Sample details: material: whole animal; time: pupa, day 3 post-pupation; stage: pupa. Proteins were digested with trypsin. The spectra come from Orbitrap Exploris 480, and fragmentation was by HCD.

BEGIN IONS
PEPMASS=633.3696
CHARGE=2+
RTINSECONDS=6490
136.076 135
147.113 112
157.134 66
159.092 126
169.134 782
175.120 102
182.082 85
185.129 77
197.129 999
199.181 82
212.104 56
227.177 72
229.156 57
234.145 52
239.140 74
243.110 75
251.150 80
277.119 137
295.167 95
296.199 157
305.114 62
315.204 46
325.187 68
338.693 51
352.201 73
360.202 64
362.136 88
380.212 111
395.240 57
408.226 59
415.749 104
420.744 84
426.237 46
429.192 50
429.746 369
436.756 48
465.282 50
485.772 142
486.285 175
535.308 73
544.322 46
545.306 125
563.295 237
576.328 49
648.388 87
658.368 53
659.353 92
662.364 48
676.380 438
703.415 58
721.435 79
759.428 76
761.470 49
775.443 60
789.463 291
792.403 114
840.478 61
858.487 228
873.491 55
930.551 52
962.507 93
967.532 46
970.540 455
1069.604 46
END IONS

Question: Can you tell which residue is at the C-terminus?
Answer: Tyrosine, symbol Y.

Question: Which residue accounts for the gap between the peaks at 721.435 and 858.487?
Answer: The gap is 137.052, which matches histidine (H), residue mass 137.059.

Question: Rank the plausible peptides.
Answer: VPVPNLTHLLY
Assignment confidence: confident, 99%

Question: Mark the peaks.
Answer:
  197.129 b2
  169.134 a2
  970.540 y8
  676.380 internal PNLTHL
  429.746 b8^2
  563.295 internal PNLTH
  858.487 b8
  486.285 b9^2
  296.199 b3
  485.772 y8^2
  136.076 imm(Y)
  545.306 y4
  295.167 y2
  182.082 y1
  420.744 b8-H2O^2
  199.181 internal LL-CO
  251.150 internal HL
  721.435 b7
  352.201 internal LTH
  535.308 y9^2
  227.177 internal LL
  325.187 internal PNL
  840.478 b8-H2O
  408.226 internal PVPN
  703.415 b7-H2O
  212.104 internal PN
  873.491 y7
  465.282 internal LTHL
  1069.604 y9
  426.237 internal PNLT

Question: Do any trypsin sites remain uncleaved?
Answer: Zero missed sites.

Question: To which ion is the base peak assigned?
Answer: The peak at m/z 197.129 is the ion b2, which here means the first 2 residues (VP), charge 1+.